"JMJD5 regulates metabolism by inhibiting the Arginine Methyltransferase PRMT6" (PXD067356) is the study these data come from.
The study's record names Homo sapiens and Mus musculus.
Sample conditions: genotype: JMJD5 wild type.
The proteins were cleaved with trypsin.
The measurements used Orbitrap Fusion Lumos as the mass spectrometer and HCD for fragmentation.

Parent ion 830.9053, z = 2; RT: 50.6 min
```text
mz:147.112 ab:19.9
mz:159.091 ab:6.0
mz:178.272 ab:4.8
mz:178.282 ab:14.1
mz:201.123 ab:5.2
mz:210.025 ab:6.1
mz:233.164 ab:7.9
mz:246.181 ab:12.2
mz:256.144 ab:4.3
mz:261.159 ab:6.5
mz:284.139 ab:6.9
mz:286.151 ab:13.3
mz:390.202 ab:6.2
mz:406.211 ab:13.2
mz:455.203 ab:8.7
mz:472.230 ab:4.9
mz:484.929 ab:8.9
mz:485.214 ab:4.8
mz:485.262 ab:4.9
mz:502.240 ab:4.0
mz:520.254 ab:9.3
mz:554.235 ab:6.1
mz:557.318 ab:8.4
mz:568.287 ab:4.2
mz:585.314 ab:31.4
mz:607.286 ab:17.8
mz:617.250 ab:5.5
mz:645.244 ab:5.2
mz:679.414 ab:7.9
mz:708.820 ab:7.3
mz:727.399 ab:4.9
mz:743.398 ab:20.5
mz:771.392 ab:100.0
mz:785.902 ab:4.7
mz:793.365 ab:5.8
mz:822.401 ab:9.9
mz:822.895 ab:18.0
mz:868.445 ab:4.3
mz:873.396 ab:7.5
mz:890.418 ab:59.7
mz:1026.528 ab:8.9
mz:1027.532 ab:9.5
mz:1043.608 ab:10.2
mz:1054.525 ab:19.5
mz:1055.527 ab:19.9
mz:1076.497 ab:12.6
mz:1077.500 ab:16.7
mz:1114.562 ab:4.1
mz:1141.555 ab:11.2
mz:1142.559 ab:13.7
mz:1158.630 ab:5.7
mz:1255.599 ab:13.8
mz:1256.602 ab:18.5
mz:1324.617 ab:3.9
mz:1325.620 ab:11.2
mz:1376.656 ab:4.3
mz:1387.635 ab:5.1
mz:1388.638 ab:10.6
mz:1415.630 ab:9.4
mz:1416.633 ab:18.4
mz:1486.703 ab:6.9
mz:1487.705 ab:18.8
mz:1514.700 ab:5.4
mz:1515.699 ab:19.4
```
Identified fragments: 771.392 b5; 890.418 y7; 585.314 b4; 743.398 a5; 1055.527 b7 M+1; 147.112 y1; 1054.525 b7; 1256.602 b9 M+1; 607.286 y5; 1077.500 y8 M+1; 1255.599 b9; 1142.559 b8 M+1; 286.151 b2; 406.211 y3; 1076.497 y8; 246.181 y2; 1141.555 b8; 1027.532 a7 M+1; 1415.630 b10; 520.254 y4; 1026.528 a7; 455.203 b3-17; 557.318 a4; 873.396 y7-17; 1486.703 a11; 284.139 internal WP; 159.091 imm W; 793.365 y6; 1514.700 b11; 645.244 internal PWSNC(+57.02); 1387.635 a10; 472.230 b3; 485.214 internal PWSN; 256.144 internal WP-28; 868.445 b6; 568.287 b4-17; 502.240 y4-18
Call: (+42.01)-SRWLWPWSNC(+57.02)VK, probability 99%
Modified residues: acetylation on the N-terminus and carbamidomethylation on C10 | Chemical formula: C78H109N21O18S | Bonds covered: 10 of 11 | Precursor neutral mass: 1659.796 Da | Residues the ladder does not order: S1-R2